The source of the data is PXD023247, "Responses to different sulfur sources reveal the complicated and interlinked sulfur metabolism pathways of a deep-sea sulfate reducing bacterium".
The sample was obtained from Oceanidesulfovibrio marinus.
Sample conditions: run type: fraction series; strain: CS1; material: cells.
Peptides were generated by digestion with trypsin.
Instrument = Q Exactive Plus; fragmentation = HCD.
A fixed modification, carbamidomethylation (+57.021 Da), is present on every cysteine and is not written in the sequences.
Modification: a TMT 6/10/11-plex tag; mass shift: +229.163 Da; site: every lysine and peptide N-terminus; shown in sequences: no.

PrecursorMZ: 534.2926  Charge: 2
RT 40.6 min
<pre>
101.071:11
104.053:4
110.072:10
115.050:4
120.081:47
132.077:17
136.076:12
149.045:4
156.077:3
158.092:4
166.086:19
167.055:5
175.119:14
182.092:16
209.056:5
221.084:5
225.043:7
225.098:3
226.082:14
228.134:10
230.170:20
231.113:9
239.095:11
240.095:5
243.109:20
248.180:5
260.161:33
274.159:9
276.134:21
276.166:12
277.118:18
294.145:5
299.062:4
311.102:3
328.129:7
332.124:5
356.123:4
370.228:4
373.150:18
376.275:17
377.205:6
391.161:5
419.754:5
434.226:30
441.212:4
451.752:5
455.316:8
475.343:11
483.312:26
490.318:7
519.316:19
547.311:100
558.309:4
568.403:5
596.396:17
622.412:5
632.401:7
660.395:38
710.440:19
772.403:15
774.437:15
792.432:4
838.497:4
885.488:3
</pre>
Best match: M[+15.9949]GLINQF (99%)
PTMs: oxidation on M1; Chemical formula: C45[13C]4H79N10[15N]O13S; Mass error: +2.1 ppm; Share of listed intensity explained: 54%; Bonds covered: 6 of 6; Protein's organism: Oceanidesulfovibrio marinus; Measured neutral mass: 1066.571 Da
Matched peaks:
101.071,immonium Q
104.053,immonium M
120.081,immonium F
166.086,y1
230.170,intact tag
276.134,y2-H2O
277.118,y2-NH3
294.145,y2
370.228,b2-CH4SO
377.205,b1
391.161,y3-NH3
434.226,b2
483.312,b3-CH4SO
519.316,a3
547.311,b3
596.396,b4-CH4SO
632.401,a4
660.395,b4
710.440,b5-CH4SO
774.437,b5
838.497,b6-CH4SO